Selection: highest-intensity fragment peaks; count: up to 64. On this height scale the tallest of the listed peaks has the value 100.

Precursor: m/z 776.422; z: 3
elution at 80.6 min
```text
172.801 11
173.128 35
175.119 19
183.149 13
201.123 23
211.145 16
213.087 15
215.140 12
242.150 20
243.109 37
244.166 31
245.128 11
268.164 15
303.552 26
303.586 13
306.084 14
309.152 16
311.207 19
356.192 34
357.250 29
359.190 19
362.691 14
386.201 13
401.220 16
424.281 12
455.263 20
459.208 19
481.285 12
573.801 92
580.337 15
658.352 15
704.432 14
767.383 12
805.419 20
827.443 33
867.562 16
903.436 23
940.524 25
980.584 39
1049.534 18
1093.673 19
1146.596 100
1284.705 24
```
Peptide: NQIVFPAGILQPPFFSAQQPK
Estimated probability: 99%
Other contenders: nothing close
Modified residues: none; Elemental formula: C111H167N27O28; Calculated mass: 2326.2474 Da; Bond coverage: 10 of 20; Measured neutral mass: 2326.244 Da
Peak labels: 242.150 [internal QI] | 243.109 [b2] | 244.166 [y2] | 245.128 [internal FP] | 356.192 [b3] | 455.263 [b4] | 573.801 [y10 2+] | 658.352 [y6] | 805.419 [y7] | 827.443 [b8] | 940.524 [b9] | 1049.534 [y9] | 1146.596 [y10]
Likely interfering peptide: SLEEIYLFSLPIK/2 at m/z 776.44, with 201.123 [b2] | 357.250 [y3] | 459.208 [b4] | 704.432 [y6] | 980.584 [y8]

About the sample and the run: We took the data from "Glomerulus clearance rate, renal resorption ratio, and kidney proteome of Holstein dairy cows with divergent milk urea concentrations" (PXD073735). Taxonomy: Bos taurus. The sample: strain: German Holstein; material: kidney cortex and medulla; medium: total mixed ration, 15% crude protein. Proteolysis: trypsin. The mass spectrometer used for acquisition was Q Exactive HF.